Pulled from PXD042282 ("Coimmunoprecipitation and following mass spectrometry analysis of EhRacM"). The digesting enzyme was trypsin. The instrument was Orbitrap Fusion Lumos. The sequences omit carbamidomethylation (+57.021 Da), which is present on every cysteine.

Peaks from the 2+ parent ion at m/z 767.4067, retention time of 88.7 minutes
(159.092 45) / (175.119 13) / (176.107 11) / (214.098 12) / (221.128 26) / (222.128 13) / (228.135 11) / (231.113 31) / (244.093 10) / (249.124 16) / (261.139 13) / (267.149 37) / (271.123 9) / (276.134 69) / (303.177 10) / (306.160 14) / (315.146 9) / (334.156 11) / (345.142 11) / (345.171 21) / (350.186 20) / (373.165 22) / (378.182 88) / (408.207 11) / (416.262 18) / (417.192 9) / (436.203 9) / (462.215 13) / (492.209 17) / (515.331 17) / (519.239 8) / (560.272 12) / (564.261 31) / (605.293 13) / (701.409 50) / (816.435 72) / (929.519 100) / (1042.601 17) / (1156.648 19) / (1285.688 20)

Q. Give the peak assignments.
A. y7 929.52 | y6 816.44 | y5 701.41 | Imm-W 159.09 | b2-H2O 231.11 | a2 221.13 | y10 1285.69 | y9 1156.65 | y3 416.26 | y8 1042.60 | b4 492.21 | y4 515.33 | b2 249.12 | b5 605.29 | y1 175.12 | internal-TEN 345.14 | internal-NI 228.14 | internal-EN 244.09 | y2 303.18

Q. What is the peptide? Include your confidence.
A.
1) FTENIIDWVLQR (99%)

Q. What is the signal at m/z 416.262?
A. The peak at m/z 416.262 is the ion y3, which here means the last 3 residues (LQR), charge 1+.

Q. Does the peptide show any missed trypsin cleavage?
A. The peptide contains none.

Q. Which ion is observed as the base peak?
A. m/z 929.519, ion y7, the last 7 residues (IDWVLQR), charge 1+.